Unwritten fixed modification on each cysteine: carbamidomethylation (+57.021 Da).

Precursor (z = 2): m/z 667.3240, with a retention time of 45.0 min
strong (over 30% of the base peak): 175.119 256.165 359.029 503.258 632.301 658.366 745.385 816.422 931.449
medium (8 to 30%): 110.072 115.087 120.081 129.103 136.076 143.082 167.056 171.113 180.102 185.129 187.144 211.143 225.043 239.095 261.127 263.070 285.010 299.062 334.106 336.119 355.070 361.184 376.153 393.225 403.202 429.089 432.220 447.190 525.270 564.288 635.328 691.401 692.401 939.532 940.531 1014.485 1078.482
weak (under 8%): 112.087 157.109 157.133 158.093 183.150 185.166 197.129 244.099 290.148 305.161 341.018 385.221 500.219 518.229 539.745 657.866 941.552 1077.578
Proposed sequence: AALM[Oxidation]DALEAAADR (0.99)
Formula: C54H92N16O21S
Theoretical neutral mass: 1332.6344 Da
Precursor error: -0.7 ppm
Explained intensity: 58%
Backbone bonds with an ion: 11 of 12
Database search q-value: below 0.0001
From protein: Pyrroline-5-carboxylate reductase (proC, Q0RS26)
Residues: 241-253
Measured neutral mass: 1332.633 Da
Order not fixed by the main ion series: none
Annotation: y1 (175.119), y2 (290.148), y3 (361.184), y4 (432.220), y5 (503.258), y6 (632.301), y7 (745.385), y8 (816.422), y9 (931.449), y10 (1078.482), y10++ (539.745), b2 (143.082), b3 (256.165), b4 (403.202), b5 (518.229), y1-H2O (157.109), y1-NH3 (158.093), y10-CH4SO (1014.485), b5-H2O (500.219), b6-CH4SO (525.270), a2 (115.087), precursor-CH4SO++ (635.328), AL-CO internal (157.133), AL internal (185.129), LM[Oxidation] internal (261.127), M[Oxidation]D internal (263.070), M[Oxidation]DA internal (334.106), LM[Oxidation]D internal (376.153), ALM[Oxidation]D internal (447.190), immonium R-NH3 (112.087)

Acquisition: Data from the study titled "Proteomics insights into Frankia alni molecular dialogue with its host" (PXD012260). The sample was obtained from Frankia alni ACN14a. The sample: strain: ACN14a. Proteins were proteolysed with trypsin. Which instrument? Q Exactive.